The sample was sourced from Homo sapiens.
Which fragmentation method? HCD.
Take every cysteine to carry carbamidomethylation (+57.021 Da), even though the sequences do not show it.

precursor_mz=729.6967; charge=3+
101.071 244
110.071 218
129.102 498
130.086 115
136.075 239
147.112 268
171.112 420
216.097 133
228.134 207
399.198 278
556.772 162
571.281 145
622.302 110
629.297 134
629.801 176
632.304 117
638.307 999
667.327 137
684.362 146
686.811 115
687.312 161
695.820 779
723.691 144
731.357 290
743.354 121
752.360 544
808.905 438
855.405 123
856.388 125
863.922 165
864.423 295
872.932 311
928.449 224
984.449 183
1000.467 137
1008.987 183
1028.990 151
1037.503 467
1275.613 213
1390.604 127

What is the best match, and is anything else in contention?
* LGGSQQLLN(+0.98)YKQEGRDHDK [99%]

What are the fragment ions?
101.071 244 imm(Q)
110.071 218 imm(H)
129.102 498 y1-H2O
130.086 115 y1-NH3
136.075 239 imm(Y)
147.112 268 y1
171.112 420 b2
216.097 133 int. SQ
228.134 207 b3
399.198 278 y3
556.772 162 y9^2
571.281 145 b6
622.302 110 ?
629.297 134 y10-H2O^2
629.801 176 y10-H2O^2 M+1
632.304 117 ?
638.307 999 y10^2
667.327 137 ?
684.362 146 b7
686.811 115 y11-H2O^2
687.312 161 y11-NH3^2
695.820 779 y11^2
723.691 144 precursor-H2O^3
731.357 290 ?
743.354 121 y12-H2O^2
752.360 544 y12^2
808.905 438 y13^2
855.405 123 ?
856.388 125 y7
863.922 165 y14-H2O^2
864.423 295 y14-NH3^2
872.932 311 y14^2
928.449 224 y15-NH3^2
984.449 183 y8
1000.467 137 y17-NH3^2
1008.987 183 y17^2
1028.990 151 y18-NH3^2
1037.503 467 y18^2
1275.613 213 y10
1390.604 127 ?

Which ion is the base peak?
The ion y10^2 gives the peak at m/z 638.307; it corresponds to the last 10 residues (YKQEGRDHDK), charge 2+.

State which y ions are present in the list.
y1, y3, y7, y8, y9, y10, y11, y12, y13, y14, y17 and y18.

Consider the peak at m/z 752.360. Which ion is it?
Peak m/z 752.360 -> y12^2: the last 12 residues (LNYKQEGRDHDK), charge 2+.

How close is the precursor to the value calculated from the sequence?
theoretical_mz=729.6978; error=-1.5 ppm.